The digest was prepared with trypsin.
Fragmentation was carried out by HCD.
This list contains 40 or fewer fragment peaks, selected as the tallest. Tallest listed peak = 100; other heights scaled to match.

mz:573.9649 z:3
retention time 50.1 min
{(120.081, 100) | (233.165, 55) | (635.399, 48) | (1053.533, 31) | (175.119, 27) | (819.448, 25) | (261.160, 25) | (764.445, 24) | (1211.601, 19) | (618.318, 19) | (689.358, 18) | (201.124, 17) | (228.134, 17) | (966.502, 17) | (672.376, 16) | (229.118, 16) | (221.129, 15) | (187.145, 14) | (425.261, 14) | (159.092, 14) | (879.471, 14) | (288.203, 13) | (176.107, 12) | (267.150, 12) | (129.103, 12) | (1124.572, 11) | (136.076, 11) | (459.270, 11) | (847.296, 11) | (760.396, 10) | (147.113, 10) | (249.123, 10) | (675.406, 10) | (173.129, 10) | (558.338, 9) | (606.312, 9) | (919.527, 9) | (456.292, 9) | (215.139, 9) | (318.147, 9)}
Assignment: IFFTSASSDEPLHIR (high, 99%)
Modified residues: none; Chemical formula: C78H118N20O24; Precursor error: +5.9 ppm; Matched intensity: 57%; Bonds covered: 11 of 14; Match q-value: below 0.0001; Precursor neutral mass: 1718.873 Da; Order taken from the database: I1-F2, F3-T4, P11-L12
Fragment annotation: [(175.119, "y1 +R"), (288.203, "y2 +I"), (425.261, "y3 +H"), (635.399, "y5 +PL"), (764.445, "y6 +E"), (879.471, "y7 +D"), (966.502, "y8 +S"), (1053.533, "y9 +S"), (1124.572, "y10 +A"), (1211.601, "y11 +S"), (261.160, "b2 +IF"), (233.165, "a2"), (221.129, "int. FT-CO"), (249.123, "int. FT"), (120.081, "F immonium")]